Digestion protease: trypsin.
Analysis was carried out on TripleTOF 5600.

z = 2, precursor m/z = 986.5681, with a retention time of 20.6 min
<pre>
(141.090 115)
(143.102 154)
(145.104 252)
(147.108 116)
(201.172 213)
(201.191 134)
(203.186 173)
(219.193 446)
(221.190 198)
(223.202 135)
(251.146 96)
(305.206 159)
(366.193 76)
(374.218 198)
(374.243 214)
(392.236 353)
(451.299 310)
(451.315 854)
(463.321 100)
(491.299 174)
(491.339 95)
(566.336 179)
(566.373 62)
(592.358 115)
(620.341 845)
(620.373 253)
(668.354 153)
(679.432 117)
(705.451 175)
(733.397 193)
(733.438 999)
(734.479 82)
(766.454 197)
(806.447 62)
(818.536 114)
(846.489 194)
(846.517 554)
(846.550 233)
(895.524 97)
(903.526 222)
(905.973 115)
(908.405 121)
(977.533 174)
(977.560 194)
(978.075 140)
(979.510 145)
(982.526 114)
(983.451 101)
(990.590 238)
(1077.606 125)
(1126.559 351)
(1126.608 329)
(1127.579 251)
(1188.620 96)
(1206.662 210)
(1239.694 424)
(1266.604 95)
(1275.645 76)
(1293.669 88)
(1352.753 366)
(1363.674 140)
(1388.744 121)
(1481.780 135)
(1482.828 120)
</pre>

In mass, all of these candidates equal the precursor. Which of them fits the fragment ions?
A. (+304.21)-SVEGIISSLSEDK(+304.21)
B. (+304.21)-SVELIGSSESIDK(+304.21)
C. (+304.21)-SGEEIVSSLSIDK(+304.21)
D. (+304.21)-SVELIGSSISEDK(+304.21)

B fits best. b and y ions matched in the spectrum: 7 for A, 16 for B, 6 for C and 12 for D.

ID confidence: secure
Fragment matches: y1+ at 451.32, y2+ at 566.34, y3+ at 679.43, y4+ at 766.45, y6+ at 982.53, y8+ at 1126.61, y9+ at 1239.69, y9++ at 620.34, y10+ at 1352.75, y11+ at 1481.78, b4+ at 733.44, b5+ at 846.52, b7+ at 990.59, b8+ at 1077.61, b9+ at 1206.66, b10+ at 1293.67, b9-H2O+ at 1188.62, b11-H2O+ at 1388.74, a2+ at 463.32, a3+ at 592.36, precursor-H2O++ at 977.56